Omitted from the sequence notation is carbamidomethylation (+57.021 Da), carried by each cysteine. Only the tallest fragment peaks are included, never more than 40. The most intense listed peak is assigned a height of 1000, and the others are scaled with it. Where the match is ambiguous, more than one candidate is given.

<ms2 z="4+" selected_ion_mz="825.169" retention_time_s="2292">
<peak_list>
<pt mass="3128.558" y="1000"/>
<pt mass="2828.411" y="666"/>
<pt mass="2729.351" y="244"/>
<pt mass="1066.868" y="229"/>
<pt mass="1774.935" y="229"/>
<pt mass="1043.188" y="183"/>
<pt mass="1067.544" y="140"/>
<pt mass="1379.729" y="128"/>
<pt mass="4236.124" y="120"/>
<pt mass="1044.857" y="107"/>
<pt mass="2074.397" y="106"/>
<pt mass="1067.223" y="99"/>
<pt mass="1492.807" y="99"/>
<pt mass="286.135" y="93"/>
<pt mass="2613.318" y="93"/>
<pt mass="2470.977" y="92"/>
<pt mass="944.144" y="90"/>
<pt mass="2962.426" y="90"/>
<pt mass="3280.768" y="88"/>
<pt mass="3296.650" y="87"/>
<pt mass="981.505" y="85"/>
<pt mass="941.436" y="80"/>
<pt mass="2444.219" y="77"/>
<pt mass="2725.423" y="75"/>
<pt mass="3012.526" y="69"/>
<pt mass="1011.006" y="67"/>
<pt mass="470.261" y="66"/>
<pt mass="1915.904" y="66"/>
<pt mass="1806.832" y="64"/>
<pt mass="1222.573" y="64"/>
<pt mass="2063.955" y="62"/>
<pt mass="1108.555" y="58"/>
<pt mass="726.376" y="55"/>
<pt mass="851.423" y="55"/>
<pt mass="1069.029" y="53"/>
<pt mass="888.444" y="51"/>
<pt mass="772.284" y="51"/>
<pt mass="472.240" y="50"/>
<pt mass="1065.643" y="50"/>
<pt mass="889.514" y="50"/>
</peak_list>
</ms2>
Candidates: no confident match

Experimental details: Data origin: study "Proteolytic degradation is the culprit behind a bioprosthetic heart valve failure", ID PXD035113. The sample originates from Homo sapiens. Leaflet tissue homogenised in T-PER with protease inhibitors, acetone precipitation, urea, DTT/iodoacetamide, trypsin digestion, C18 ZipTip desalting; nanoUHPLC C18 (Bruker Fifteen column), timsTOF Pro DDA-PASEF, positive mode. Enzyme: trypsin.